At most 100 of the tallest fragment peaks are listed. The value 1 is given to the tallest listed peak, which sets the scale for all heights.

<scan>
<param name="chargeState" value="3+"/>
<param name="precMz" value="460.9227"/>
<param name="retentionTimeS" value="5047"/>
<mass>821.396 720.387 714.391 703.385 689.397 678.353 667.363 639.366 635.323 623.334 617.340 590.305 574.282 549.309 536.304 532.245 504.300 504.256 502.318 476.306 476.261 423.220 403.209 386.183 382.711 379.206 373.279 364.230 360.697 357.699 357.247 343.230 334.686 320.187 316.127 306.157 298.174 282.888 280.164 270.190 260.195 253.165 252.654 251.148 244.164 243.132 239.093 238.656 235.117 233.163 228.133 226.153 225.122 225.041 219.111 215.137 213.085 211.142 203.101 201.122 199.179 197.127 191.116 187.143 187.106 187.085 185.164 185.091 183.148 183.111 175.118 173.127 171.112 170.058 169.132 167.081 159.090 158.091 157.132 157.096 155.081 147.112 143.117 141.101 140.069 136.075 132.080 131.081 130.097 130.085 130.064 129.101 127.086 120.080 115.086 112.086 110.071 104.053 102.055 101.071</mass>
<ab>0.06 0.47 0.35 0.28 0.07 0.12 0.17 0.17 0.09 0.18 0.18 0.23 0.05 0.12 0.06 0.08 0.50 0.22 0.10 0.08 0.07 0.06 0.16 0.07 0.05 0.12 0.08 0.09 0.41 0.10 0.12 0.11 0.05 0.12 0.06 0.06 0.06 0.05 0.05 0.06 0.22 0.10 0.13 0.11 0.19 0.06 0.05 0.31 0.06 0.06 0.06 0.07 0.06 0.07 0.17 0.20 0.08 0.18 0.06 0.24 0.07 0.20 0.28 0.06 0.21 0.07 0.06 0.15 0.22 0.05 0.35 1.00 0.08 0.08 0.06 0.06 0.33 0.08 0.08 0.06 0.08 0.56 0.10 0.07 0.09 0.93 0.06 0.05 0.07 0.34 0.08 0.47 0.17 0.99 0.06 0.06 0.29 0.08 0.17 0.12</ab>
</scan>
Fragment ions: {"y1 +R": 175.118, "y2 +M": 306.157, "y3 +P": 403.209, "y4 +T": 504.256, "y5 +L": 617.340, "y6 +P": 714.391, "y6^2+": 357.699, "b2 +LR": 270.190, "b4 +PH": 504.300, "b4^2+": 252.654, "b5 +Y": 667.363, "b6^2+ +P": 382.711, "y1-17": 158.091, "y3-17": 386.183, "b2-17": 253.165, "b2-17^2+": 127.086, "a4": 476.306, "a5": 639.366, "Imm-M": 104.053, "Imm-H": 110.071, "Imm-R-17": 112.086, "Imm-Y": 136.075}
Proposed peptide: LRPHYPLTPMR
Estimated confidence: almost certain, 99%
Modified residues: none
Theoretical neutral mass: 1379.7496 Da
Mass error: -2.4 ppm
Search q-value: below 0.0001
Source protein: Methionine aminopeptidase (METAP1, A0A671WVP5)
Residues: 94-104
Taxon: Sparus aurata
Neutral mass: 1379.746 Da
Probable co-eluting peptide: SLPSLFEK, 2+, precursor 460.76. Ions: y1 147.112, b2 201.122, b3 298.174, y3 423.220, y4 536.304, y5 623.334, y6 720.387

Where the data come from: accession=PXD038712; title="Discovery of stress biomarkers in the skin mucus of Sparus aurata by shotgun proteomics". The analysed material came from Sparus aurata. Recorded for this sample: material: skin mucus; treatment: repeated net-handling. Digestion of the proteins employed trypsin. Instrument for these spectra: Q Exactive.